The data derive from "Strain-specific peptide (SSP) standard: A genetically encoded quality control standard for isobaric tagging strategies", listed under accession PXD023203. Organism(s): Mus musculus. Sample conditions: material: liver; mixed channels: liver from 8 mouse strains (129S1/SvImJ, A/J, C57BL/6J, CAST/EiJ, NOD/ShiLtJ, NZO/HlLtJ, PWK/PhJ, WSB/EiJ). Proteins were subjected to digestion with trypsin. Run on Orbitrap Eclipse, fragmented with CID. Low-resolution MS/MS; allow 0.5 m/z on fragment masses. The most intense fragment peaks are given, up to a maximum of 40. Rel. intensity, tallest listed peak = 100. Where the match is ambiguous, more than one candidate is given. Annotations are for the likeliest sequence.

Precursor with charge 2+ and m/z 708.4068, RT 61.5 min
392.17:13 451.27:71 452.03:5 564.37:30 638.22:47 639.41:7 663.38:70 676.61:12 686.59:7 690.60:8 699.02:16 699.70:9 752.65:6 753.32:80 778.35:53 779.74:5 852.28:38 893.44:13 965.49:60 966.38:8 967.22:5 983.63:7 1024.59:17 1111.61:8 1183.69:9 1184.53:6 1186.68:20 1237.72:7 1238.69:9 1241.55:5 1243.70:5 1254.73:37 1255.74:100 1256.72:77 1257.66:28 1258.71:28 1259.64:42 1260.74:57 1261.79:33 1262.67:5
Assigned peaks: 753.32 b4, 451.27 y1, 663.38 y3, 965.49 b6, 778.35 y4, 638.22 b3, 852.28 b5, 564.37 y2, 1024.59 y6, 392.17 b1, 893.44 y5, 966.38 b6 iso1, 639.41 b3 iso1
Putative peptide: [TMTpro]-SMDDVIK[TMTpro]
Match probability: 99%
Could also be: none
Formula: C49[13C]14H108N10[15N]4O19S; Precursor error: +0.2 ppm; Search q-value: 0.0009; From protein: Aldehyde dehydrogenase, cytosolic 1 (Aldh1a7, O35945); Protein positions: 413-419; Organism: Mus musculus